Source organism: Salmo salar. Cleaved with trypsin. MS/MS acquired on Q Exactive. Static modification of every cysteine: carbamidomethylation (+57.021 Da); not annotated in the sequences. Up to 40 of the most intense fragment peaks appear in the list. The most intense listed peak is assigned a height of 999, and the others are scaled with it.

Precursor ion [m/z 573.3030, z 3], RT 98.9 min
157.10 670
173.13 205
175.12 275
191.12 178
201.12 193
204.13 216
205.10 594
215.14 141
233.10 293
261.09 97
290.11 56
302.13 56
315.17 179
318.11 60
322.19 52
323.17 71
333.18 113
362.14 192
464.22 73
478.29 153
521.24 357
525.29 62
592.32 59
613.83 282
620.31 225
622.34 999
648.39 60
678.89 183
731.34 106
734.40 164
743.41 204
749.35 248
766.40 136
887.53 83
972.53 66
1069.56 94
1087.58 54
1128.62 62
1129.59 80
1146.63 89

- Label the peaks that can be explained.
  * 175.12 = y1 +R
* 478.29 = y3 +FR
* 525.29 = y8(2+)
* 1146.63 = y9 +P
* 622.34 = y10(2+) +P
* 678.89 = y11(2+) +L
* 743.41 = y12(2+) +E
* 233.10 = b2 +TM
* 362.14 = b3 +E
* 1128.62 = y9-H2O
* 1129.59 = y9-NH3
* 613.83 = y10-NH3(2+)
* 734.40 = y12-H2O(2+)
* 205.10 = a2
* 215.14 = int. TI
* 261.09 = int. ME

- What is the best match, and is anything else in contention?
  TMELPPTILEDFRR, high, 99%
Likely interfering peptide: AFGYSVDMVEVGMEGK, 3+, precursor 573.60. Ions: y2 204.13, y3 333.18, y4 464.22, y5 521.24, y6 620.31, y7 749.35